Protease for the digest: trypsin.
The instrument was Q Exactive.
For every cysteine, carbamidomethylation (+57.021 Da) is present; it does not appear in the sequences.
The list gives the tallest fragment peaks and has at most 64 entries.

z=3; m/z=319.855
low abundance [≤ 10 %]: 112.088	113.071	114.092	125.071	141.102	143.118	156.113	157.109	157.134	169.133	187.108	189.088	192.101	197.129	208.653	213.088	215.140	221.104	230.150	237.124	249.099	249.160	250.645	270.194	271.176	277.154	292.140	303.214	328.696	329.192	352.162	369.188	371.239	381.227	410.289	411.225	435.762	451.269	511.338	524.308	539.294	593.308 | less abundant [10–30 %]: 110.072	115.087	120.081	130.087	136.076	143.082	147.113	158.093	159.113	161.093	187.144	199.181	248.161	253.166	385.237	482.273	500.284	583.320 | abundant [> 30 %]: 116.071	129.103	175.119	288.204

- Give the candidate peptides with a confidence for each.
  * STLRPDLR (confident)

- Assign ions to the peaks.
  imm. R-NH3 = 112.088, y1-H2O = 157.109, y1-NH3 = 158.093, a2 = 161.093, y1 = 175.119, b2 = 189.088, y4++ = 250.645, y2-H2O = 270.194, y2-NH3 = 271.176, y2 = 288.204, y5++ = 328.696, internal RPD = 369.188, internal TLR = 371.239, y6++ = 385.237, y7++ = 435.762, y4-H2O = 482.273, y4 = 500.284

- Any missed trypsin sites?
  There are none.

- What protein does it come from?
  Thiamine thiazole synthase (NCU06110, Q1K6I4), residues 99 to 106.

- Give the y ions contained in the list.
  y1, y2, y4, y5, y6 and y7.

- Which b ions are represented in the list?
  b2.